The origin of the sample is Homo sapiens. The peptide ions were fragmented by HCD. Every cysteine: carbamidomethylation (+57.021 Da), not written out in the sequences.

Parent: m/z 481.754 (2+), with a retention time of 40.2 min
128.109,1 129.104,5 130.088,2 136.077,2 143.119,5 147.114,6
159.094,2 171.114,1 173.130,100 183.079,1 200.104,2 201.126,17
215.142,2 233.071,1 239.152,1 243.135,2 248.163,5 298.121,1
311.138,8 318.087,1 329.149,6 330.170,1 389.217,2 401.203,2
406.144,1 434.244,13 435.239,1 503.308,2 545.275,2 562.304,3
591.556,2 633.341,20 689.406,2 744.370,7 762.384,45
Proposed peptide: SLEAQWTK
Confidence: very strong, 99%
Elemental formula: C43H67N11O14
Monoisotopic mass: 961.4869 Da
Protein: Procathepsin L (CTSL, P07711)
Protein positions: 24-31
Stretches of unproven order: S1-L2
Assigned peaks:
y1-18	129.104
y1-17	130.088
y1	147.114
imm. W	159.094
a2	173.130
int AQ	200.104
b2	201.126
int LE-28	215.142
int LE	243.135
y2	248.163
int EAQ-18	311.138
int EAQ	329.149
b3	330.170
b4	401.203
y3	434.244
y4-17	545.275
y4	562.304
y5	633.341
y6-18	744.370
y6	762.384